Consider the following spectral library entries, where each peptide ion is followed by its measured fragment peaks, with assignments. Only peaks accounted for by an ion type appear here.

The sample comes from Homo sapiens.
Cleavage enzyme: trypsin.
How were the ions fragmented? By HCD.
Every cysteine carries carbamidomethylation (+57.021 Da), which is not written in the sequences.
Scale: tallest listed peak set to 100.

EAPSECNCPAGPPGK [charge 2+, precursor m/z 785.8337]
m/z 102.055 I 5 a1
m/z 129.102 I 17 y1-H2O
m/z 130.086 I 4 y1-NH3
m/z 133.043 I 7 C(cam) immonium
m/z 147.112 I 12 y1
m/z 155.081 I 9 internal-GP
m/z 157.097 I 10 internal-PS-CO
m/z 167.081 I 6 internal-PS-H2O
m/z 173.092 I 16 a2
m/z 183.076 I 5 b2-H2O
m/z 185.092 I 17 internal-PS
m/z 201.087 I 8 b2
m/z 204.134 I 8 y2
m/z 270.144 I 4 a3
m/z 280.129 I 5 b3-H2O
m/z 296.123 I 15 internal-PSE-H2O
m/z 301.186 I 26 y3
m/z 314.134 I 16 internal-PSE
m/z 367.160 I 3 b4-H2O
m/z 380.228 I 3 y4-H2O
m/z 398.239 I 62 y4
m/z 455.260 I 37 y5
m/z 474.164 I 6 internal-PSEC
m/z 496.203 I 4 b5-H2O
m/z 526.296 I 5 y6
m/z 588.208 I 9 internal-PSECN
m/z 623.350 I 44 y7
m/z 676.789 I 6 y13-H2O^2
m/z 685.793 I 100 y13^2
m/z 748.235 I 7 internal-PSECNC
m/z 783.380 I 14 y8
m/z 897.423 I 13 y9
m/z 930.306 I 6 b8-H2O
m/z 1057.453 I 22 y10
m/z 1186.496 I 8 y11
m/z 1273.526 I 10 y12
m/z 1370.578 I 7 y13
Estimated confidence: 99%

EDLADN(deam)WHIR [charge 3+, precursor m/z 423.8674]
m/z 102.055 I 43 a1
m/z 110.072 I 24 H immonium
m/z 157.133 I 18 internal-LA-CO
m/z 159.077 I 18 internal-AD-CO
m/z 159.091 I 35 W immonium
m/z 175.119 I 39 y1
m/z 185.128 I 9 internal-LA
m/z 187.071 I 22 internal-AD
m/z 201.123 I 38 internal-DL-CO
m/z 213.134 I 18 y3^2
m/z 217.080 I 6 a2
m/z 227.066 I 25 b2-H2O
m/z 229.120 I 8 internal-DL
m/z 245.076 I 9 b2
m/z 288.202 I 38 y2
m/z 297.661 I 22 y4-NH3^2
m/z 306.173 I 72 y4^2
m/z 340.150 I 12 b3-H2O
m/z 363.688 I 100 y5^2
m/z 421.199 I 80 y6^2
m/z 447.714 I 10 y7-H2O^2
m/z 456.719 I 91 y7^2
m/z 513.258 I 6 y8^2
m/z 611.340 I 52 y4
m/z 726.368 I 49 y5
m/z 841.396 I 27 y6
m/z 912.431 I 19 y7
Estimated confidence: 99%

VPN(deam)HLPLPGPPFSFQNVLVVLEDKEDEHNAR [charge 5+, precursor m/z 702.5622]
m/z 120.081 I 23 F immonium
m/z 155.081 I 16 internal-PG
m/z 185.165 I 12 internal-VL-CO
m/z 213.160 I 13 internal-VL
m/z 217.133 I 27 internal-PF-CO
m/z 245.128 I 17 internal-PF
m/z 246.156 I 37 y2
m/z 304.648 I 13 y5-H2O^2
m/z 360.199 I 13 y3
m/z 386.721 I 15 b7^2
m/z 463.232 I 27 internal-PN(deam)HL
m/z 463.760 I 25 b9^2
m/z 496.255 I 24 internal-PGPPF
m/z 497.258 I 25 y4
m/z 499.735 I 18 y8^2
m/z 512.287 I 19 b10^2
m/z 544.288 I 15 b5-H2O
m/z 556.287 I 13 y14^3
m/z 557.245 I 15 y9^2
m/z 562.300 I 34 b5
m/z 612.765 I 14 y10-H2O^2
m/z 621.770 I 20 y10^2
m/z 626.300 I 22 y5
m/z 673.369 I 30 internal-PN(deam)HLPL
m/z 678.310 I 50 y11^2
m/z 727.847 I 73 y12^2
m/z 728.346 I 75 y12^2 13C
m/z 741.327 I 12 y6
m/z 754.424 I 14 b7-H2O
m/z 772.438 I 87 b7
m/z 777.381 I 88 y13^2
m/z 829.415 I 53 y21^3
m/z 829.748 I 95 y21^3 13C
m/z 833.923 I 87 y14^2
m/z 834.422 I 100 y14^2 13C
m/z 861.766 I 28 y22^3
m/z 862.098 I 53 y22^3 13C
m/z 870.368 I 12 y7
m/z 872.453 I 24 b16^2
m/z 913.129 I 13 y24^3
m/z 913.459 I 31 b17-NH3^2
m/z 926.512 I 64 b9
m/z 940.478 I 16 y16^2
m/z 940.978 I 24 y16^2 13C
m/z 1121.559 I 16 y19^2
m/z 1122.056 I 28 y19^2 13C
Estimated confidence: 90%